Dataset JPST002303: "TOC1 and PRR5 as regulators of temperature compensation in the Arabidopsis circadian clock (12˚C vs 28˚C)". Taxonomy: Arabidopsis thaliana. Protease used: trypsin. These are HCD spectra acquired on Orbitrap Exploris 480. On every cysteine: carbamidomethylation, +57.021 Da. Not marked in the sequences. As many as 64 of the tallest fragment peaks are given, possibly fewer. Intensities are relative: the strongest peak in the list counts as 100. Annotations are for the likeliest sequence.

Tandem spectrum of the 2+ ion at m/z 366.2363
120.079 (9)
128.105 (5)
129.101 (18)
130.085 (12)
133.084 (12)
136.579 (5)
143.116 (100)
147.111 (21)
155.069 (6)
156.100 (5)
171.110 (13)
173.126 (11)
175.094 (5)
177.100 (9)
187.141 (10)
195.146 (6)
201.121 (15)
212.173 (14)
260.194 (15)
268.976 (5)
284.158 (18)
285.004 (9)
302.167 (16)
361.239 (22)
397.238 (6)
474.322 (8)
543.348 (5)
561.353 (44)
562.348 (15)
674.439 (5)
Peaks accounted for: 147.111 is y1, 260.194 is y2, 361.239 is y3, 474.322 is y4, 561.353 is y5, 674.439 is y6, 171.110 is b2, 129.101 is y1-H2O, 130.085 is y1-NH3, 543.348 is y5-H2O, 143.116 is a2, 173.126 is int LS-CO, 201.121 is int LS, 284.158 is int SLT-H2O, 302.167 is int SLT
Candidate peptides:
1. GLSLTLK | 0.99
Mods: none; Molecular formula: C33H62N8O10; Monoisotopic mass: 730.4589 Da; Cleavages seen: 6 of 6; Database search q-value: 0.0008; Precursor neutral mass: 730.458 Da; Order not fixed by the main ion series: none